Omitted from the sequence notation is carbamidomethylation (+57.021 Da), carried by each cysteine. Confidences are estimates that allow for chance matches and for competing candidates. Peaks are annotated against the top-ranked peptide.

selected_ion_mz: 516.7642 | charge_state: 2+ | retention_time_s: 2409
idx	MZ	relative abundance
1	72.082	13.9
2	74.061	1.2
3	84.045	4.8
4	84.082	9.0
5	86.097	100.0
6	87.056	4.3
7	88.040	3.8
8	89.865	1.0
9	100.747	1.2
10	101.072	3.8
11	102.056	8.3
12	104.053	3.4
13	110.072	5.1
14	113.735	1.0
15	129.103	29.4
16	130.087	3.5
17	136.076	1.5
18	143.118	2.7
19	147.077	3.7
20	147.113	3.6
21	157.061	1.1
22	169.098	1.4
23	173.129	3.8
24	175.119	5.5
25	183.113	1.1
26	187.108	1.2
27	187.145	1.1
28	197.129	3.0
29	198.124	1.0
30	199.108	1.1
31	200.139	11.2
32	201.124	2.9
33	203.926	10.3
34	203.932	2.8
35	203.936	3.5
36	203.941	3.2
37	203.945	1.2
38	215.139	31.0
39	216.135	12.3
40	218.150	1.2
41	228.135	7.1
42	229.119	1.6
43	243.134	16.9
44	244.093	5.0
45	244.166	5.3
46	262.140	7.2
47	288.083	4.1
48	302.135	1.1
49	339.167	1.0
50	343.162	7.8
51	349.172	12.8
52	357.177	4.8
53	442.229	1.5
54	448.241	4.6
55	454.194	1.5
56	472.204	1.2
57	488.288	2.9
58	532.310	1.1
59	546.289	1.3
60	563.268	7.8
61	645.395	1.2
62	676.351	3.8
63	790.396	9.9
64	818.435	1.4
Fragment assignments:
262.140  y2
349.172  y3
448.241  y4
563.268  y5
676.351  y6
790.396  y7
243.134  b2
357.177  b3
339.167  b3-H2O
215.139  a2
169.098  internal-VS-H2O
187.108  internal-VS
198.124  internal-SK-H2O
200.139  internal-NI-CO
201.124  internal-ID-CO
216.135  internal-SK
228.135  internal-NI
229.119  internal-ID
244.093  internal-EN
302.135  internal-DVS
343.162  internal-NID
442.229  internal-NIDV
472.204  internal-ENID
72.082  imm. V
84.045  imm. E-H2O
84.082  imm. K-NH3
86.097  imm. L/I
87.056  imm. N
88.040  imm. D
102.056  imm. E
Leading candidate: LENIDVSKD (99%)
Mods: none
Precursor mass error: +0.3 ppm
Share of listed intensity explained: 72%
Bonds covered: 6 of 8
Measured neutral mass: 1031.514 Da

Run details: Proteolysis was carried out with trypsin. Data acquired on Q Exactive.